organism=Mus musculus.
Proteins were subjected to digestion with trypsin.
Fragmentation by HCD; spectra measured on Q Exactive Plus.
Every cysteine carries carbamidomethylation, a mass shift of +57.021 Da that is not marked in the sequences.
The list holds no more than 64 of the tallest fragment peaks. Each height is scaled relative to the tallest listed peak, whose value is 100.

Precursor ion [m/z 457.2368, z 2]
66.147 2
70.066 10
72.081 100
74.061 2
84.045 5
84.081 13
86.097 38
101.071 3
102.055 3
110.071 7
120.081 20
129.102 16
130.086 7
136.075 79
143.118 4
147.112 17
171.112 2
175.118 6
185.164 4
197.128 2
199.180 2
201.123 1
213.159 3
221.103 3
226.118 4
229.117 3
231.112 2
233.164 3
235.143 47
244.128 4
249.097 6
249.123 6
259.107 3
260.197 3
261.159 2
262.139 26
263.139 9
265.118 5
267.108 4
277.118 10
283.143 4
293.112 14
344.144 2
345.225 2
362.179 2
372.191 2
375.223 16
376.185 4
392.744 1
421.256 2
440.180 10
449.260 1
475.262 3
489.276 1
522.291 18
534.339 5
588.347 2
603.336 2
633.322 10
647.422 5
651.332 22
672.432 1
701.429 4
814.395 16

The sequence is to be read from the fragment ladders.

The precursor m/z of 457.2368 at charge 2+ translates to a neutral mass of 912.459 Da.

y series, reading in from the C-terminus, initial value water plus a proton (19.018):
y1 147.112: +128.094 = K
y2 262.139: +115.027 = D
y3 375.223: +113.084 = L/I
y4 522.291: +147.068 = F
y5 651.332: +129.041 = E
y6 814.395: +163.063 = Y
How far from the last y ion to MH+? 99.07 = V

It matches VYEFLDK, which is 912.459 Da by calculation. These steps cannot tell L from I.

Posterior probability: 99%
What each peak is: 72.081 immonium V, 84.045 immonium E-H2O, 84.081 immonium K-NH3, 86.097 immonium L/I, 102.055 immonium E, 120.081 immonium F, 129.102 y1-H2O, 130.086 y1-NH3, 136.075 immonium Y, 147.112 y1, 201.123 internal LD-CO, 229.117 internal LD, 233.164 internal FL-CO, 235.143 a2, 244.128 y2-H2O, 249.123 internal EF-CO, 259.107 internal EF-H2O, 261.159 internal FL, 262.139 y2, 263.139 b2, 265.118 internal YE-CO, 277.118 internal EF, 293.112 internal YE, 375.223 y3, 376.185 internal FLD, 440.180 internal YEF, 522.291 y4, 633.322 y5-H2O, 651.332 y5, 814.395 y6